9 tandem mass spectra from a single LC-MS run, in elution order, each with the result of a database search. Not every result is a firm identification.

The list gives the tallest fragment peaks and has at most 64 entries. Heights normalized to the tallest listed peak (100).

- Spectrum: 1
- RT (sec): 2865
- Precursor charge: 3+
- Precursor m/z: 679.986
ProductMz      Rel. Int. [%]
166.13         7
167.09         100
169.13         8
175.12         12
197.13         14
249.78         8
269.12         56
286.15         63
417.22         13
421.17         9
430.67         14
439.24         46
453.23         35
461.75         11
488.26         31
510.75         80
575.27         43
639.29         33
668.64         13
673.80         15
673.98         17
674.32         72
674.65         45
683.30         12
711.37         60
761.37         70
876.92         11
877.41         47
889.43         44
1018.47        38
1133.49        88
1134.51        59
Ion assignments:
  175.12 y1
  417.22 y3
  488.26 y4
  761.37 y6
  889.43 y7
  1018.47 y8
  1133.49 y9
  876.92 y15^2+
  286.15 b2
  711.37 b7
  453.23 b8^2+
  510.75 b9^2+
  575.27 b10^2+
  639.29 b11^2+
  269.12 b2-17
  673.80 b12-18^2+
  673.98 prec-18^3+
  674.32 prec-17^3+
  169.13 internal PV-28
  197.13 internal PV
Leading candidate: ERPVATGH(+57.02)DEQSWAQNR
Match probability: 70%

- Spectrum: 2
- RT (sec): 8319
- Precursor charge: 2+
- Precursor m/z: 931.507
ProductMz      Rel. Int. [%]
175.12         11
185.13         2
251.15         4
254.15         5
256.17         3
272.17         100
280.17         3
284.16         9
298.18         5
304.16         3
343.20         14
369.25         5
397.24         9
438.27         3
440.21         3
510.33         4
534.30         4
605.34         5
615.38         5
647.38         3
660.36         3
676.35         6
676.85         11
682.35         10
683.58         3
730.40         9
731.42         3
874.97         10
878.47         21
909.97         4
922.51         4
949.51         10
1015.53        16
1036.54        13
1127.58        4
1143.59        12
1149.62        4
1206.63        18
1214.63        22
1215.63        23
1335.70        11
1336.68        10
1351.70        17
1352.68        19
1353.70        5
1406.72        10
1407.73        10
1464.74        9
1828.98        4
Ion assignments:
  175.12 y1
  304.16 y2
  615.38 y5
  730.40 y6
  1015.53 y9
  1143.59 y10
  1214.63 y11
  1351.70 y12
  676.35 y12^2+
  298.18 b3
  397.24 b4
  510.33 b5
  647.38 b6
  280.17 b3-18
  922.51 prec-17^2+
  284.16 internal PSV
  534.30 internal PSVLH
  605.34 internal PSVLHA
  676.85 y12^2+ 13C
  1215.63 y11 13C
Leading candidate: IPSVLHAQGLDDIVVER with an M+1 precursor
Match probability: 85%
PTMs: none | Chemical formula: C82H137N23O26 | Matched intensity: 36% | Bond coverage: 10 of 16 | Protein: CTP synthase (pyrG, Q9HXZ4) | Order taken from the database: I1-S3, G9-D11, I13-V15
Apparently also in the isolation window: GTLALAEGLSAPVPTPDPR (2+, m/z 931.50): y2 272.17, b4 343.20, y6 682.35, y8 878.47, y9 949.51, y10 1036.54, y11 1149.62, y14 1406.72

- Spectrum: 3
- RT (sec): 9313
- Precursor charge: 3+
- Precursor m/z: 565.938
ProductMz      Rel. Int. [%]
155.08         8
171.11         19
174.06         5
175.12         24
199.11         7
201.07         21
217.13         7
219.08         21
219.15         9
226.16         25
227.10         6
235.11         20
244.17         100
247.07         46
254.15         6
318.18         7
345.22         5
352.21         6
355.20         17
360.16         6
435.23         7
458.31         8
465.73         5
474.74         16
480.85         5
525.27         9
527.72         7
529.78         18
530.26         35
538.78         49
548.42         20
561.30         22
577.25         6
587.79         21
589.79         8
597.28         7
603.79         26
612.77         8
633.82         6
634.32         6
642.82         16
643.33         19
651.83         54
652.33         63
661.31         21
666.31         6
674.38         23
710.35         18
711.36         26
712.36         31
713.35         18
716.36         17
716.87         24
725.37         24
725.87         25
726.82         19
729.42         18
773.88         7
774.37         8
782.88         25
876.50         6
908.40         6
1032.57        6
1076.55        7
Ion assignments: -
Leading candidate: no reliable match

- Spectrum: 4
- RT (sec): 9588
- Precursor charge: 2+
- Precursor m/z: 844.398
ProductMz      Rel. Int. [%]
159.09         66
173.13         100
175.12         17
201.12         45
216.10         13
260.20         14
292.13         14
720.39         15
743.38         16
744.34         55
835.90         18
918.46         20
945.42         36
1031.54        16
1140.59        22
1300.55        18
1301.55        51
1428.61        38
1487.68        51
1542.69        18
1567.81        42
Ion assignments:
  260.20 y2
  1487.68 y12
  744.34 y12^2+
  201.12 b2
  743.38 b6
  945.42 b8
  1300.55 b11
  1428.61 b12
  173.13 a2
  835.90 prec-17^2+
  159.09 imm W
Leading candidate: TVWEQVSDGFEQIK and a sodium ion in place of a proton (+21.982 Da), position not fixed by the fragments
Match probability: 40%

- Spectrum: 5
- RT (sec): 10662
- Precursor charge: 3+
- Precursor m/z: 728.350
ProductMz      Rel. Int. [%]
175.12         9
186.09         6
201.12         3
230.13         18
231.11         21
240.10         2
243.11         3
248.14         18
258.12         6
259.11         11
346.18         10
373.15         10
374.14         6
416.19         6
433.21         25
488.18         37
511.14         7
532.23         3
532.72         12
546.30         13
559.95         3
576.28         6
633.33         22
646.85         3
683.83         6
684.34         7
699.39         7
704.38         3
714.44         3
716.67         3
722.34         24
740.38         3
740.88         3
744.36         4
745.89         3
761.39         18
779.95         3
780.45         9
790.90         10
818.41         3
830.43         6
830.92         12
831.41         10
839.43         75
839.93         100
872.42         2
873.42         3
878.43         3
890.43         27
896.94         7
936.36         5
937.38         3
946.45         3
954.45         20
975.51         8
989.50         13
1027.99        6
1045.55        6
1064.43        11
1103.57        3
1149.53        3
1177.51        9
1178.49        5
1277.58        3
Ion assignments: -
Leading candidate: no reliable match

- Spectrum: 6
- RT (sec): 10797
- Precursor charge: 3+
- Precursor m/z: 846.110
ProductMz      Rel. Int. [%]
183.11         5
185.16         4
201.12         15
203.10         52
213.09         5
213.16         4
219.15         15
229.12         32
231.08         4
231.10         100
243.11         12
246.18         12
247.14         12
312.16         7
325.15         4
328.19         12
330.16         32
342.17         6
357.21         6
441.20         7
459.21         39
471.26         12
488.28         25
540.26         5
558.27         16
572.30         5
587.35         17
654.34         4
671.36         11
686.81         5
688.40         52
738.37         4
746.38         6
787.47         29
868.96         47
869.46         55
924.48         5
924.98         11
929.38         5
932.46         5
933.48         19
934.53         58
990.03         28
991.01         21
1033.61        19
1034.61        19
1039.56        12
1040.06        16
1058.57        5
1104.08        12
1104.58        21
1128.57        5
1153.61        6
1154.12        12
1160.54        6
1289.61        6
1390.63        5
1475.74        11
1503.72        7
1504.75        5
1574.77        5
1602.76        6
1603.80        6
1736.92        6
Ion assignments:
  246.18 y2
  488.28 y4
  587.35 y5
  688.40 y6
  787.47 y7
  934.53 y8
  1033.61 y9
  1736.92 y16
  868.96 y16^2+
  933.48 y17^2+
  990.03 y18^2+
  1039.56 y19^2+
  1104.08 y20^2+
  1153.61 y21^2+
  231.10 b2
  330.16 b3
  459.21 b4
  558.27 b5
  671.36 b6
  1390.63 b13
  1503.72 b14
  1602.76 b15
  357.21 y3-17
  471.26 y4-17
  924.48 y17-18^2+
  924.98 y17-17^2+
  213.09 b2-18
  312.16 b3-18
  441.20 b4-18
  540.26 b5-18
  203.10 a2
  183.11 internal VT-18
  185.16 internal VL-28
  201.12 internal VT
  213.16 internal VL
  219.15 internal VF-28
  229.12 internal EV
  243.11 internal NQ
  247.14 internal VF
  328.19 internal VEV
  342.17 internal VNQ
  869.46 y16^2+ 13C
  1034.61 y9 13C
  1040.06 y19^2+ 13C
  1104.58 y20^2+ 13C
  1154.12 y21^2+ 13C
Leading candidate: TEVEVLEPTGPDTLVFVTVNQVK and a sodium ion in place of a proton (+21.982 Da), position not fixed by the fragments
Match probability: 90%
Protein: Probable ATP-binding component of ABC transporter (PA3187, Q9HZ51)

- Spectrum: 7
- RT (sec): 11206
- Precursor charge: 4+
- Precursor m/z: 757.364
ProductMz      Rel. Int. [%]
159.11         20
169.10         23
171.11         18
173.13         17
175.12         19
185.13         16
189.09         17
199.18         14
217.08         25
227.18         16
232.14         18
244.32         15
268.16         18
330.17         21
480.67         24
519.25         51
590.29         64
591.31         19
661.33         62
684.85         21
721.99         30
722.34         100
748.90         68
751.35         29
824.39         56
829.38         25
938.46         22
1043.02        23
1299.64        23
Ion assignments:
  175.12 y1
  232.14 y2
  519.25 y5
  590.29 y6
  661.33 y7
  824.39 y8
  169.10 b2-18
  159.11 a2
  268.16 internal PAV
Leading candidate: SVGDGQGDLYNLLEPAVDGSTIYAASAEGR with an M+1 precursor
Match probability: 60%

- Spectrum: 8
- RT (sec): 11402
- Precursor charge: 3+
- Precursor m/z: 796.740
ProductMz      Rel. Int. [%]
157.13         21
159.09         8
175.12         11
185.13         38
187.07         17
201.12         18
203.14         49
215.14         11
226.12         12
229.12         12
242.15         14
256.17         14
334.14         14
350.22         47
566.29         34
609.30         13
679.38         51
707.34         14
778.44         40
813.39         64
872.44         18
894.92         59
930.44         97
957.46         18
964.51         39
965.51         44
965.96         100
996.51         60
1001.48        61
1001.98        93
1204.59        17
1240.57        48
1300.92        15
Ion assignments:
  203.14 y2
  1240.57 y12
  350.22 b3
  566.29 b5
  679.38 b6
  778.44 b7
  964.51 b9
  813.39 b15^2+
  894.92 b16^2+
  930.44 b17^2+
  965.96 b18^2+
  1001.48 b19^2+
  185.13 y2-18
  256.17 y3-18
  187.07 internal GE
  965.51 b9 13C
  1001.98 b19^2+ 13C
Leading candidate: VLHSELVGEIADEPNYAAALAAL with a sodium ion in place of a proton (+21.982 Da); the site is not settled
Match probability: 90%
Protein: Thiol peroxidase (tpx, P57668)

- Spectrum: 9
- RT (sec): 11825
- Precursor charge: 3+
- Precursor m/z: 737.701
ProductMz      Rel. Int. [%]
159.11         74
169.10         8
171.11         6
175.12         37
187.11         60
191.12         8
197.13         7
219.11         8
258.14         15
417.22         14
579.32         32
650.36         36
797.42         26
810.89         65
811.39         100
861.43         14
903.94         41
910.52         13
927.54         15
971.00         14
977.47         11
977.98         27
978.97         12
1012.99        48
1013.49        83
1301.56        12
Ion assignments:
  175.12 y1
  579.32 y5
  650.36 y6
  797.42 y7
  910.52 y8
  810.89 y15^2+
  903.94 y17^2+
  977.47 y18^2+
  1012.99 y19^2+
  187.11 b2
  258.14 b3
  1301.56 b13
  169.10 b2-18
  159.11 a2
  171.11 internal VA
  191.12 internal AF-28
  197.13 internal VP
  219.11 internal AF
  811.39 y15^2+ 13C
  1013.49 y19^2+ 13C
Leading candidate: SVAFSVPTGNFGDIFAGYLAR plus a sodium ion in place of a proton (+21.982 Da), site not determined
Match probability: 40%

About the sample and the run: Sample organism: Pseudomonas aeruginosa PAO1. Conditions of this sample: material: cells; medium: M9 minimal medium; time: 16 h (mid-log phase). The digestion used trypsin. The experiment used Q Exactive as its mass spectrometer.